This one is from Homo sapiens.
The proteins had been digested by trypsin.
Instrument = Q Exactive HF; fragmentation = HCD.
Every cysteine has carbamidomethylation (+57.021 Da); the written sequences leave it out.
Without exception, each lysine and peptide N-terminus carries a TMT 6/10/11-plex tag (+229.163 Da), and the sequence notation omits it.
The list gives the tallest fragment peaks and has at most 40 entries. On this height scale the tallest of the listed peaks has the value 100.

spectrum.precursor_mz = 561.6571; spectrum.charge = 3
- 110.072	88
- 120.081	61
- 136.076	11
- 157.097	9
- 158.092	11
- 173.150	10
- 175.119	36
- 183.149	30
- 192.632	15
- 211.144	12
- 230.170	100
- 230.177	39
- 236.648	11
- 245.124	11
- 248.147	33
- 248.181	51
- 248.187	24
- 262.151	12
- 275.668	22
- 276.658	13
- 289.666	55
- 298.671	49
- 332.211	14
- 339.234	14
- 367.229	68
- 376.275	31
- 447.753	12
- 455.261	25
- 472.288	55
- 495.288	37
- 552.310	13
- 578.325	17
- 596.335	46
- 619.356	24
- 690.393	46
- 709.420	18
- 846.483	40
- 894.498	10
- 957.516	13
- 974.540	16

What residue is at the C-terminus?
It is arginine (R).

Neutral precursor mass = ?
That works out to 1681.949 Da: (m/z − 1.00728) × 3.

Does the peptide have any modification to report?
No, none to report.

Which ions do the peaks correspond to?
175.119 -> y1 +R, 262.151 -> y2 +S, 472.288 -> y4 +PI, 236.648 -> y4++, 619.356 -> y5 +F, 690.393 -> y6 +A, 846.483 -> y8 +GV, 974.540 -> y9 +Q, 367.229 -> b1 +H, 495.288 -> b2 +Q, 248.147 -> b2++, 596.335 -> b3 +T, 298.671 -> b3++, 709.420 -> b4 +L, 894.498 -> b6 +QG, 447.753 -> b6++, 158.092 -> y1-NH3, 245.124 -> y2-NH3, 455.261 -> y4-NH3, 957.516 -> y9-NH3, 578.325 -> b3-H2O, 289.666 -> b3-H2O++, 339.234 -> a1, 157.097 -> GV internal, 183.149 -> PI-CO internal, 211.144 -> PI internal, 110.072 -> H immonium, 120.081 -> F immonium, 230.170 -> cleaved tag

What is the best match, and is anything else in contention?
HQTLQGVAFPISR [0.99]

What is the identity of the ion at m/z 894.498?
At m/z 894.498 the ion is b6, which denotes the first 6 residues (HQTLQG), charge 1+.

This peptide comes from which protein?
Twinfilin-1 (TWF1, Q12792), residues 172 to 184.

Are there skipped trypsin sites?
Zero.

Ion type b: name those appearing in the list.
b1, b2, b3, b4 and b6.